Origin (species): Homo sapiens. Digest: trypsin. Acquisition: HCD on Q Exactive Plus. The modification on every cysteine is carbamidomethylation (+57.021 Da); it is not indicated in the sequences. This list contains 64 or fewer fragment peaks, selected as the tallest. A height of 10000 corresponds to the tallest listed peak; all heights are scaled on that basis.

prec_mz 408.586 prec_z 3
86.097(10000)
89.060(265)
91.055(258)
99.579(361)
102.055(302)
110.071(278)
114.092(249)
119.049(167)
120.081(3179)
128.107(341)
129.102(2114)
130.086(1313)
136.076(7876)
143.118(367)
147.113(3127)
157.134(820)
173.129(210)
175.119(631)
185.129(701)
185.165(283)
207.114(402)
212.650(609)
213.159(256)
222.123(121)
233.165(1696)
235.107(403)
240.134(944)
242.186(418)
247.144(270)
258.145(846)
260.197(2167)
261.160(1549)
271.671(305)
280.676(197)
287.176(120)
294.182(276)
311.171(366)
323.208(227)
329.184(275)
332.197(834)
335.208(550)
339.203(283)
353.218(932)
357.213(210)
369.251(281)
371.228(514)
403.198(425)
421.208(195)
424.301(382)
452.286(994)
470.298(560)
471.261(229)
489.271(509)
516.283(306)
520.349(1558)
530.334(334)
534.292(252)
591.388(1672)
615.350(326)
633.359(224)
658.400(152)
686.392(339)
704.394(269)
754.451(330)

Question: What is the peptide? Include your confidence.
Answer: EKLVYAIFLK, confident, 99%

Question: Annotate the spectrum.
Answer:
mz,ion
86.097,Imm-L/I
102.055,a1
120.081,Imm-F
129.102,y1-H2O
130.086,y1-NH3
136.076,Imm-Y
147.113,y1
157.134,internal AI-CO
185.129,internal AI
185.165,internal LV-CO
207.114,internal YA-CO
213.159,internal LV
233.165,internal IF-CO
235.107,internal YA
240.134,b2-H2O
242.186,y2-H2O
258.145,b2
260.197,y2
261.160,internal IF
332.197,internal AIF
353.218,b3-H2O
371.228,b3
452.286,b4-H2O
470.298,b4
520.349,y4
591.388,y5
615.350,b5-H2O
633.359,b5
686.392,b6-H2O
704.394,b6
754.451,y6

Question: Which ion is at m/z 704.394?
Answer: The signal at m/z 704.394 is annotated b6: the first 6 residues (EKLVYA), charge 1+.